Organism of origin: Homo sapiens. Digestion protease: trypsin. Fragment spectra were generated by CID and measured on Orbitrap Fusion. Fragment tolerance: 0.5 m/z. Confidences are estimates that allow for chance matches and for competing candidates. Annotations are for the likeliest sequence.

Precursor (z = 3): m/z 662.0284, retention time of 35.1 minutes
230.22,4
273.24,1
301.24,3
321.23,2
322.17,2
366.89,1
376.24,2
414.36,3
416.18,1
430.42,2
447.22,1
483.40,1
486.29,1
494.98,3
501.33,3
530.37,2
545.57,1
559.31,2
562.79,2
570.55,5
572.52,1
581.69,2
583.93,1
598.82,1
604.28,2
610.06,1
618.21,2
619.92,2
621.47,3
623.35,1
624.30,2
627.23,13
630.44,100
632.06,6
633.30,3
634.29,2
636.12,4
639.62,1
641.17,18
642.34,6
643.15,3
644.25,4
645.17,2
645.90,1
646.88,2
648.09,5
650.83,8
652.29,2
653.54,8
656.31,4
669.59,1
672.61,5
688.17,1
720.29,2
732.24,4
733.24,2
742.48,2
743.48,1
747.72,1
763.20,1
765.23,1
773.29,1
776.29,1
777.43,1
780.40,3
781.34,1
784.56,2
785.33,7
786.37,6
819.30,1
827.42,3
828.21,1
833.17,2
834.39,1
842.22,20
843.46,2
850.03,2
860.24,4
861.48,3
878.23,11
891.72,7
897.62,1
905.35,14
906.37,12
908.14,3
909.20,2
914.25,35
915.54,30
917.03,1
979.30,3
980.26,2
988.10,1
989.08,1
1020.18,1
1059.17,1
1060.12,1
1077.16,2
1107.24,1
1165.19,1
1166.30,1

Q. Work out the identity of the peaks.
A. [(641.17, "y5"), (321.23, "y5^2"), (627.23, "y10^2"), (301.24, "b1 +[+229.1629]-A"), (501.33, "b3 +LS"), (732.24, "b5 +C[+57.0215]A"), (860.24, "b6 +Q"), (530.37, "b8^2 +QA"), (905.35, "b14^2"), (653.54, "y11-H2O^2 or y11-NH3^2"), (842.22, "y14^2 or b6-H2O"), (642.34, "y5 M+1"), (733.24, "b5 M+1")]

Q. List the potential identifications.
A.
1) [+229.1629]-ALSC[+57.0215]AQQAQRPQLQR	99%

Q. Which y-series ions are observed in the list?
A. y5 and y10.

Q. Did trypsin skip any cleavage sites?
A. None present.

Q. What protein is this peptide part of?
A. Tonsoku-like protein (TONSL, Q96HA7), residues 417 to 431.